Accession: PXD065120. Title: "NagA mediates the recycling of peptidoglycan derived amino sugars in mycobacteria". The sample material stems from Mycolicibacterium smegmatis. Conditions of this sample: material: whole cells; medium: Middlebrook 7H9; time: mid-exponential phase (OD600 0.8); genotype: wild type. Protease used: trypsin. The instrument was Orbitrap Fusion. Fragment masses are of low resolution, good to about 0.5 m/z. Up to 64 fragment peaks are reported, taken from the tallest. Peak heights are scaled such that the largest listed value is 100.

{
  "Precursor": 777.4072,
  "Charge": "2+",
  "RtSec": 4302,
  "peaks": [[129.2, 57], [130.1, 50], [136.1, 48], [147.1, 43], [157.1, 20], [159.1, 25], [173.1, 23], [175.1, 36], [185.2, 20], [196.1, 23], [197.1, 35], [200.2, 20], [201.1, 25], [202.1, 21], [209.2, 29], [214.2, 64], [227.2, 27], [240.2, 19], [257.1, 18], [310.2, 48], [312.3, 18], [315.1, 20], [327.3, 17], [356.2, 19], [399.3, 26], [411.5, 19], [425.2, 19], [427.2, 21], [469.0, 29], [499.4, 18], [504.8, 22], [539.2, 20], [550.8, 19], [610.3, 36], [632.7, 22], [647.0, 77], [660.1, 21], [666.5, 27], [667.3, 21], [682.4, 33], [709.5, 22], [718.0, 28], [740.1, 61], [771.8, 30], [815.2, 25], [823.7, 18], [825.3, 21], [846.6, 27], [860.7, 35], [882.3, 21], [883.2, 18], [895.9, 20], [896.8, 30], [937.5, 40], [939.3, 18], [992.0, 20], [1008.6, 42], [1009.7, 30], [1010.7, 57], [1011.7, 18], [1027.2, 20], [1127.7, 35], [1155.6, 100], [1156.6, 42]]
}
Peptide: GRIPADVIDAFHAAT (prob. 99%)
Intensity explained: 37%; Backbone bonds with an ion: 10 of 14; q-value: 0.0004; Protein's organism: Mycolicibacterium smegmatis; Residues the ladder does not order: G1-R2, P4-D6, I8-D9
Labelled peaks: b11 (1155.6), b12²⁺ (647.0), b2 (214.2), b3-NH3 (310.2), b11 isotope (1156.6), b10 (1008.6), b9 (937.5), b6 (610.3), b2-NH3 (197.1), b13²⁺ (682.4), b10 isotope (1009.7), b14²⁺ (718.0), y4 (399.3), y2-H2O (173.1), b2-H2O (196.1), b10²⁺ (504.8), b7 (709.5), b3 (327.3)